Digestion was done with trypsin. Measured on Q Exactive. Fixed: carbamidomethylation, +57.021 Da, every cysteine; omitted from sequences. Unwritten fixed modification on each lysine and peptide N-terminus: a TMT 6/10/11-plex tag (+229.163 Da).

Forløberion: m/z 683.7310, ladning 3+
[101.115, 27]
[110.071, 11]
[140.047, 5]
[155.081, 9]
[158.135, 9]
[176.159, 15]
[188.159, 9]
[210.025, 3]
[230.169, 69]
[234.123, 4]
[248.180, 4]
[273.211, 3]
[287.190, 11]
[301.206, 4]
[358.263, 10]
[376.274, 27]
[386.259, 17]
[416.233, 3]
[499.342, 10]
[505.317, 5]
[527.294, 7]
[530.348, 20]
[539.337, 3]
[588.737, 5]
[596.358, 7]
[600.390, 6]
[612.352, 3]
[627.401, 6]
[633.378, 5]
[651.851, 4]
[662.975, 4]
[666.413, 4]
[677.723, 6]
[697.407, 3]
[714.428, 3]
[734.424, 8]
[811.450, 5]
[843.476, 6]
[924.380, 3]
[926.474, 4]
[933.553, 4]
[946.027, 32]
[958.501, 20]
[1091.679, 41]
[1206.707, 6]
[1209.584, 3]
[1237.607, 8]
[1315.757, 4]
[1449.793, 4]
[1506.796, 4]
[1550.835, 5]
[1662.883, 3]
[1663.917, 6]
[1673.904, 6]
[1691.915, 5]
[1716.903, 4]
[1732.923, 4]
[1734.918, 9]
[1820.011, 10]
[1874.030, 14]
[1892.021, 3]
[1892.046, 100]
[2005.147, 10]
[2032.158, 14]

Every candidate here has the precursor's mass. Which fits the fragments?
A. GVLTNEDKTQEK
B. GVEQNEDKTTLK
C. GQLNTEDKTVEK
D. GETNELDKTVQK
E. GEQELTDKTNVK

Option A. Matched b and y ions per candidate: 18 for A, 5 for B, 4 for C, 4 for D and 4 for E.

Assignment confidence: 99%
Interpreted peaks: cleaved tag (230.17); b1+ (287.19); a2+ (358.26); y1+ (376.27); b2+ (386.26); b3+ (499.34); y2+ (505.32); b4+ (600.39); y3+ (633.38); precursor-H2O+++ (677.72); b5-NH3+ (697.41); b5+ (714.43); y4+ (734.42); b6+ (843.48); b7+ (958.50); y5+ (1091.68); y6+ (1206.71); b8+ (1315.76); y8+ (1449.79); y9+ (1550.84); y10+ (1663.92); b11+ (1673.90)